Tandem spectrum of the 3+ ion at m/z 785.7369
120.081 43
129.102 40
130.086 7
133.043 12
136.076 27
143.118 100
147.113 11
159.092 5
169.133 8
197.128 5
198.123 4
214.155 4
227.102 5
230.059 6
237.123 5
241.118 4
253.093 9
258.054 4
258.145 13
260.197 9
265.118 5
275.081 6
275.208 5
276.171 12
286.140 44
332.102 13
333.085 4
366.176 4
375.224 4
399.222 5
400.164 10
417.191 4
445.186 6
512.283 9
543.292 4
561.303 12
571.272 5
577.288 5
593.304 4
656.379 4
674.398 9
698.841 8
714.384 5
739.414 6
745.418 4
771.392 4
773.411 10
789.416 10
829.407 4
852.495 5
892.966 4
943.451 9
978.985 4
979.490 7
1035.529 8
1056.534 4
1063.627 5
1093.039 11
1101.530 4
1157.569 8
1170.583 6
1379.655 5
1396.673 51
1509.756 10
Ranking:
#1 (cam)-IDLGDFKLPENLNDEYFKK (85%)
#2 something unlisted (15%)
Theoretical neutral mass: 2354.1794 Da
Explained intensity: 66%
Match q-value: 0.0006
Protein match: Large ribosomal subunit protein eL6 (LOC113503104, A0A7E5WJ27)
Location: 178-196
Protein's organism: Trichoplusia ni
Assignments: {"imm. F": 120.081, "y1-H2O": 129.102, "y1-NH3": 130.086, "imm. Y": 136.076, "a1": 143.118, "y1": 147.113, "int PE": 227.102, "a2": 258.145, "y2": 275.208, "int FK": 276.171, "b2": 286.140, "b3": 399.222, "b5": 571.272, "y11 2+": 698.841, "y5": 714.384, "y6": 829.407, "y14 2+": 892.966, "y7": 943.451, "y16 2+": 978.985, "y16 2+ iso1": 979.490, "y17 2+": 1035.529, "y8": 1056.534, "y18 2+": 1093.039, "y9": 1170.583, "y11-NH3": 1379.655, "y11": 1396.673, "y12": 1509.756}

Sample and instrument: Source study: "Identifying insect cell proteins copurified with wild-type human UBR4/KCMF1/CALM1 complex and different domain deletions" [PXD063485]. The sample was sourced from Trichoplusia ni. The sample: strain: High Five cells; material: purified recombinant human UBR4/KCMF1/CALM1 complex with copurified insect proteins; extract: HisTrap affinity and size-exclusion purification. The protease used was trypsin. MS/MS on Orbitrap Exploris 480, fragmentation by HCD.